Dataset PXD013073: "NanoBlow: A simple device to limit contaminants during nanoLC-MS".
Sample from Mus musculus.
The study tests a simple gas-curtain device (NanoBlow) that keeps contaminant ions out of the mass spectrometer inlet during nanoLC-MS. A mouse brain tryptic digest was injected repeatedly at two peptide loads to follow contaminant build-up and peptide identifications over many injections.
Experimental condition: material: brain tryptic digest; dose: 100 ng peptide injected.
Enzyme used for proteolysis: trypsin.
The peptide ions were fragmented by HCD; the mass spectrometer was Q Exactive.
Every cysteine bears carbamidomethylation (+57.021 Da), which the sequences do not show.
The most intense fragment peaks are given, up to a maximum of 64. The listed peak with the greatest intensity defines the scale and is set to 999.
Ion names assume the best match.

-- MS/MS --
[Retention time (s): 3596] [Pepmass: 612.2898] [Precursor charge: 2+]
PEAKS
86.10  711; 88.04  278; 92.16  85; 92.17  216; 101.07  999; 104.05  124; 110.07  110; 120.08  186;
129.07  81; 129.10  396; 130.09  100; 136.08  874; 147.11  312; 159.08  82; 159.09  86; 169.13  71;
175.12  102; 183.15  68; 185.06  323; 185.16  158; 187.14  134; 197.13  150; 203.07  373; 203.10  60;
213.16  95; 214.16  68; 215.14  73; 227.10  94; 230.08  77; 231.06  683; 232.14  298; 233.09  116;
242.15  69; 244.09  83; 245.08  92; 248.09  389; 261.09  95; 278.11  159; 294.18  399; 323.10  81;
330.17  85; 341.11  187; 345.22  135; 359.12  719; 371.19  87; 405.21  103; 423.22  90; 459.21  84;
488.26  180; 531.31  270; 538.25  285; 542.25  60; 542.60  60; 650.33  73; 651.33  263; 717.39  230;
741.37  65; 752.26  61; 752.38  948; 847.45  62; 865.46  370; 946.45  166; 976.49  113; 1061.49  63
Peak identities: 147.11 is y_1; 294.18 is y_2; 423.22 is y_3; 538.25 is y_4; 651.33 is y_5; 752.38 is y_6; 865.46 is y_7; 231.06 is b_2; 359.12 is b_3; 129.10 is y_1-H2O; 130.09 is y_1-NH3; 405.21 is y_3-H2O; 847.45 is y_7-H2O; 488.26 is y_8-H2O++; 341.11 is b_3-H2O; 88.04 is a_1; 203.07 is a_2; 187.14 is internal-IT-CO; 197.13 is internal-IT-H2O; 214.16 is internal-QI-CO; 215.14 is internal-IT; 242.15 is internal-QI; 244.09 is internal-DQ; 245.08 is internal-DE; 330.17 is internal-TLD; 459.21 is internal-TLDE; 86.10 is Imm-L/I; 101.07 is Imm-Q; 120.08 is Imm-F
Call: DDQITLDEFK
How sure: very strong, 99%
Modified residues: none
Chemical formula: C53H82N12O21
Monoisotopic mass: 1222.5717 Da
Error: -5.5 ppm
Explained intensity: 62%
Bonds covered: 8 of 9
Protein: Visinin-like protein 1 (Vsnl1, P62761)
Position in protein: 163-172
Taxon: Mus musculus
Neutral mass: 1222.565 Da
Stretches of unproven order: none